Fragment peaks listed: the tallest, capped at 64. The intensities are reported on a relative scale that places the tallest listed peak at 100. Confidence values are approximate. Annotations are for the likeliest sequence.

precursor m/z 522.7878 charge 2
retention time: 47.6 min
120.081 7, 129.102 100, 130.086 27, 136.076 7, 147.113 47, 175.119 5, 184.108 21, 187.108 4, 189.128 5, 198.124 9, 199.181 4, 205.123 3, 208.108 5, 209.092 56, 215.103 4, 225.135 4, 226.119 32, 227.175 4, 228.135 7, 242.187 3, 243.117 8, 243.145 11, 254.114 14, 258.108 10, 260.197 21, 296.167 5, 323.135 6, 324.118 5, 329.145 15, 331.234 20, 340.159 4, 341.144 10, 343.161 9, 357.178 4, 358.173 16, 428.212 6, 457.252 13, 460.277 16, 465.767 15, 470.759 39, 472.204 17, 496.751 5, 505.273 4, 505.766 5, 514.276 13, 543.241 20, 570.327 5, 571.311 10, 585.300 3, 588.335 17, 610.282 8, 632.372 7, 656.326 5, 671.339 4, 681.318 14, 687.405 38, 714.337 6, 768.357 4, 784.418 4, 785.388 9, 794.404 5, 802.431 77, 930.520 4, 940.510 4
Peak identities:
m/z 147.113: y(1) +K
m/z 260.197: y(2) +L
m/z 331.234: y(3) +A
m/z 460.277: y(4) +E
m/z 588.335: y(5) +Q
m/z 687.405: y(6) +V
m/z 802.431: y(7) +D
m/z 930.520: y(8) +K
m/z 465.767: y(8)(2+)
m/z 243.145: b(2) +NK
m/z 358.173: b(3) +D
m/z 585.300: b(5) +VQ
m/z 714.337: b(6) +E
m/z 129.102: y(1)-18
m/z 130.086: y(1)-17
m/z 242.187: y(2)-18
m/z 570.327: y(5)-18
m/z 571.311: y(5)-17
m/z 784.418: y(7)-18
m/z 457.252: y(8)-17(2+)
m/z 225.135: b(2)-18
m/z 226.119: b(2)-17
m/z 340.159: b(3)-18
m/z 341.144: b(3)-17
m/z 768.357: b(7)-17
m/z 514.276: parent-17(2+)
m/z 187.108: internal-DV-28
m/z 215.103: internal-DV
m/z 228.135: internal-VQ
m/z 258.108: internal-QE
m/z 329.145: internal-QEA
m/z 343.161: internal-DVQ
m/z 357.178: internal-VQE
m/z 428.212: internal-VQEA
m/z 472.204: internal-DVQE
Leading candidate: NKDVQEALK
Confidence: confident, 99%
Other possibilities: none
PTMs: none
Theoretical neutral mass: 1043.5611 Da
Explained intensity: 67%
Cleavages seen: 8 of 8
Neutral mass: 1043.561 Da
Order not shown by the fragments: none

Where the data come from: Method used for fragmentation: HCD. These are synthetic peptides, not a digest.